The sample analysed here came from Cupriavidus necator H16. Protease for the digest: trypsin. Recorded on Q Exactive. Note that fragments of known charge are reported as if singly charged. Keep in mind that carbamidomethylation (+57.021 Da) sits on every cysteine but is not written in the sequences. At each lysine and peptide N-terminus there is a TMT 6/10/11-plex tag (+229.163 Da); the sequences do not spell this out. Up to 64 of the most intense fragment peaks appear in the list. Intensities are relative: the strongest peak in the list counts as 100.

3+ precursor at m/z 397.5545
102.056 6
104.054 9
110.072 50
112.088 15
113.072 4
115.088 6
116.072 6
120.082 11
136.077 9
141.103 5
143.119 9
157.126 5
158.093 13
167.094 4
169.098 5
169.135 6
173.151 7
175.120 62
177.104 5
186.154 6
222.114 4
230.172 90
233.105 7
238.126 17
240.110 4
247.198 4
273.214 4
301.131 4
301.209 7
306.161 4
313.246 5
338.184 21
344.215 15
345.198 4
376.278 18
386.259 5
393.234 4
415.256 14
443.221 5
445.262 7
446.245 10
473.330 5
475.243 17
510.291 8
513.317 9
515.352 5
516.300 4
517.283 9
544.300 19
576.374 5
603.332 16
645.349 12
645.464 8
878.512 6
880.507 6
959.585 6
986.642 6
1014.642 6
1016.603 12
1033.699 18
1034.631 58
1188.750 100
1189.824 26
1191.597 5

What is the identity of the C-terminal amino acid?
Arginine, i.e. R.

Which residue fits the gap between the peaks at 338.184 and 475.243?
The distance between the peaks is 137.059, which fits the residue mass of histidine (H), 137.059.

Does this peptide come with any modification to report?
No, nothing to report.

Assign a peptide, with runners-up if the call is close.
NTTGLHYR (prob. 99%)

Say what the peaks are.
y1 = 175.120, y2 = 338.184, y3 = 475.243, y3++ = 238.126, y5 = 645.349, b1 = 344.215, b2 = 445.262, b4 = 603.332, y1-NH3 = 158.093, imm(H) = 110.072, imm(R-NH3) = 112.088, imm(Y) = 136.077, intact tag = 230.172

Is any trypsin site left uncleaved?
Count: 0.

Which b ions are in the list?
b1, b2 and b4.